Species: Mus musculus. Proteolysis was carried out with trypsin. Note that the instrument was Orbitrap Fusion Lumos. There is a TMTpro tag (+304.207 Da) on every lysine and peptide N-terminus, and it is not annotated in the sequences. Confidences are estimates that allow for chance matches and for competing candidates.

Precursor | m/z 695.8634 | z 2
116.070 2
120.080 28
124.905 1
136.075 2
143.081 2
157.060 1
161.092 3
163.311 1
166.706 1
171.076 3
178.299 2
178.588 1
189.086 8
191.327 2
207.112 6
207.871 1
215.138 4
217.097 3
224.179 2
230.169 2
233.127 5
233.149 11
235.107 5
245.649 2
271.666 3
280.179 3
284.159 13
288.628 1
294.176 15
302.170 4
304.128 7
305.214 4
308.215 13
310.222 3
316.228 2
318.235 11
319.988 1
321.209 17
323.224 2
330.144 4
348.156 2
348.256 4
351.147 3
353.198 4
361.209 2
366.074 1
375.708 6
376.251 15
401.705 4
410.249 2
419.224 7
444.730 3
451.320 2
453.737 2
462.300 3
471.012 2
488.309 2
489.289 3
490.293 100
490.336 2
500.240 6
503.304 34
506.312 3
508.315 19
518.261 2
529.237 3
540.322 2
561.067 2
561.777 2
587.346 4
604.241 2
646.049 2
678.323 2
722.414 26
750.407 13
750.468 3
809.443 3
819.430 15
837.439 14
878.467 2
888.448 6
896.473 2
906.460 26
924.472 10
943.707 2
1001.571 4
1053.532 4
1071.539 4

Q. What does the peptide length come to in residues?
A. Residues: 10.

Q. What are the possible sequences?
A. ANPYSSFSTL
Probability correct: 99%

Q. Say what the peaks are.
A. {"120.080": "immonium F", "136.075": "immonium Y", "161.092": "internal ST-28", "171.076": "internal ST-18", "189.086": "internal ST", "207.112": "internal SF-28", "215.138": "y2-18", "217.097": "internal SF-18", "233.149": "y2", "235.107": "internal SF", "302.170": "y3-18", "305.214": "tag ion", "330.144": "internal PYS-18", "348.156": "internal PYS", "348.256": "a1", "376.251": "b1", "462.300": "a2", "490.293": "b2", "587.346": "b3", "722.414": "a4", "750.407": "b4", "809.443": "a5", "819.430": "b5-18", "837.439": "b5", "896.473": "a6", "906.460": "b6-18", "924.472": "b6", "1053.532": "b7-18", "1071.539": "b7"}

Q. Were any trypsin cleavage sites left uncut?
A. Zero.

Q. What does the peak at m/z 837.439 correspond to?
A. That peak, m/z 837.439, is b5: the first 5 residues (ANPYS), charge 1+.

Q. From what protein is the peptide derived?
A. NADH-ubiquinone oxidoreductase chain 5 (Mtnd5, P03921), residues 516 to 525; number of other genes with the same peptide: 4.

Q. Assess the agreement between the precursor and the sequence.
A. The computed m/z is 695.8623; the error is therefore +1.6 ppm.